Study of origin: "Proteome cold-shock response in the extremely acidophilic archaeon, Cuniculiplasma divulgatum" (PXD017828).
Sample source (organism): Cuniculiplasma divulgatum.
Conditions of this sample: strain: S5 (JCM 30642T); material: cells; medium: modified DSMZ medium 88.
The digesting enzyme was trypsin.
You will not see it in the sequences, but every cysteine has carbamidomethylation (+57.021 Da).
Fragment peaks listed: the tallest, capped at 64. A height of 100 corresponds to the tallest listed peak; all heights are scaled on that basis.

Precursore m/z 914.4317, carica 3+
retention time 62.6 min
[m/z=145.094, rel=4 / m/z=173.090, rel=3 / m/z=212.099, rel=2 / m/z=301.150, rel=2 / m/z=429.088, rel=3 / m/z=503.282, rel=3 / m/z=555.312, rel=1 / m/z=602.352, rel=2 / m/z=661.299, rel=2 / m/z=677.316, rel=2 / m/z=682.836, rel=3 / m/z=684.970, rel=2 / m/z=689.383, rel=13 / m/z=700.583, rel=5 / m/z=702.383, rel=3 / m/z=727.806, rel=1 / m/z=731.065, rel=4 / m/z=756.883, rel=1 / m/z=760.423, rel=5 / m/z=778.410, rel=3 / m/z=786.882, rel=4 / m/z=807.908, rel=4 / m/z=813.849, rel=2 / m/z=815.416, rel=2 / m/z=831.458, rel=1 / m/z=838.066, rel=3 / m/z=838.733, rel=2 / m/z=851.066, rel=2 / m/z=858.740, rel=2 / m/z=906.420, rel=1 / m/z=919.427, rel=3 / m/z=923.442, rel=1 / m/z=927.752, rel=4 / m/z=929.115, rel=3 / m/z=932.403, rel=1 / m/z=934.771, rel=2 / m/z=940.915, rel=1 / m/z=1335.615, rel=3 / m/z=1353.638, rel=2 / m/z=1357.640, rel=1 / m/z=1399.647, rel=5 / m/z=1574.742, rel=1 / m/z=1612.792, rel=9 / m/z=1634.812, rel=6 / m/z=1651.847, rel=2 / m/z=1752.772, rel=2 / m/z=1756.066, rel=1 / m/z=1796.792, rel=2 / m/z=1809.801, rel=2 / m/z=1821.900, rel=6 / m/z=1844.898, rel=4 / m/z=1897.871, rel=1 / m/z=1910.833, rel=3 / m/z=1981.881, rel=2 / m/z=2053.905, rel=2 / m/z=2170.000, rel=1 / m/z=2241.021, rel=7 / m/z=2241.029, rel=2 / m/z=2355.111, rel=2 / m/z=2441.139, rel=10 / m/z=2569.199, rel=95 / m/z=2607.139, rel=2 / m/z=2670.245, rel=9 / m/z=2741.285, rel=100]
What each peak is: {"y4": 503.282, "y5 +V": 602.352, "y6 +S": 689.383, "y7 +A": 760.423, "y8 +A": 831.458, "y16^2": 807.908, "y21": 2170.000, "y22 +A": 2241.029, "y24 +SI": 2441.139, "y25^3 +A": 838.066, "y26 +G": 2569.199, "y27 +T": 2670.245, "y27^2": 1335.615, "b2 +AT": 173.090, "b4 +GA": 301.150, "b19": 1796.792, "b20 +N": 1910.833, "b21 +A": 1981.881, "b3-H2O": 212.099, "a2": 145.094, "precursor": 2741.285}
Shortlist:
1. ATGASIASSVDELSPSDLGNAASVEQVK with a potassium ion in place of a proton (+37.956 Da) (unlocalised) (confidence 0.40)
2. something else (confidence 0.60)
Neutral mass: 2740.273 Da